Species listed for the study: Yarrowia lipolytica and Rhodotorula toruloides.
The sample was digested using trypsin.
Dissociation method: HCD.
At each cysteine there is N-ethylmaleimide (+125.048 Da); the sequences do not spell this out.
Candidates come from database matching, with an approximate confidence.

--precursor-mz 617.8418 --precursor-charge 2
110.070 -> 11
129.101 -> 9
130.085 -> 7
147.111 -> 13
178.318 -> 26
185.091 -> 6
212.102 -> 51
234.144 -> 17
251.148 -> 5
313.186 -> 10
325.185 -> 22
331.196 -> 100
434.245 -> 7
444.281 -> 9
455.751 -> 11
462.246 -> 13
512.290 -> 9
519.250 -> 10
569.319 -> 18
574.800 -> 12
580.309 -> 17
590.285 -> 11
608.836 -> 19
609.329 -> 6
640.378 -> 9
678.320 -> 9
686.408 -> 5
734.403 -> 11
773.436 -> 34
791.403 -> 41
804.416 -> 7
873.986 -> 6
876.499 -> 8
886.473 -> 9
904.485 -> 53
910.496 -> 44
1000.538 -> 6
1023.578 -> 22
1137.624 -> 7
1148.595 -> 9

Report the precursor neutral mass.
Applying (m/z − 1.00728) × 2 yields 1233.669 Da.

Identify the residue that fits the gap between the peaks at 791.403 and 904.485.
The residue matching the gap of 113.082 is leucine or isoleucine (L/I), residue mass 113.084.

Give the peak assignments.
{"147.111": "y1 +K", "234.144": "y2 +S", "331.196": "y3 +P", "444.281": "y4 +L", "686.408": "y6 +EL", "773.436": "y7 +S", "910.496": "y8 +H", "455.751": "y8^2", "1023.578": "y9 +I", "512.290": "y9^2", "1137.624": "y10 +N", "569.319": "y10^2", "212.102": "b2 +PN", "325.185": "b3 +I", "462.246": "b4 +H", "678.320": "b6 +SE", "791.403": "b7 +L", "904.485": "b8 +L", "129.101": "y1-H2O", "130.085": "y1-NH3", "313.186": "y3-H2O", "886.473": "b8-H2O", "608.836": "parent-H2O^2", "609.329": "parent-NH3^2", "185.091": "PS internal", "251.148": "IH internal", "110.070": "H immonium"}

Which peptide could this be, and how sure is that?
PNIHSELLPSK, high

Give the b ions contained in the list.
b2, b3, b4, b6, b7 and b8.